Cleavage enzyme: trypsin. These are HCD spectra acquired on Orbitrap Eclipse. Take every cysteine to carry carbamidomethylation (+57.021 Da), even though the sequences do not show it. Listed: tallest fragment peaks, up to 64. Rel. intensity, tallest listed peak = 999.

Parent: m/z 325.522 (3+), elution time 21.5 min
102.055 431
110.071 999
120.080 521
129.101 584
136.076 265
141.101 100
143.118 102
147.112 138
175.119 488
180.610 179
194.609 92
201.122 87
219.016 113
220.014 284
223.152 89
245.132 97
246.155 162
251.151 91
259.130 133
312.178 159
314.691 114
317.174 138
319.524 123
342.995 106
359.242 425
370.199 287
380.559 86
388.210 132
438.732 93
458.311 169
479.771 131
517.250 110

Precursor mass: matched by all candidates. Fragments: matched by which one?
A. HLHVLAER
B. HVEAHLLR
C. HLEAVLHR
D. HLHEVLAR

Answer: D
Matching the b and y ions to the spectrum gives 4 for A, 1 for B, 3 for C and 9 for D.

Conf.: secure
Assignments:
m/z 102.055: imm E
m/z 110.071: imm H
m/z 175.119: y1
m/z 194.609: b3^2
m/z 223.152: a2
m/z 246.155: y2
m/z 251.151: b2
m/z 259.130: b4^2
m/z 319.524: p-H2O^3
m/z 359.242: y3
m/z 370.199: b3-H2O
m/z 388.210: b3
m/z 458.311: y4
m/z 517.250: b4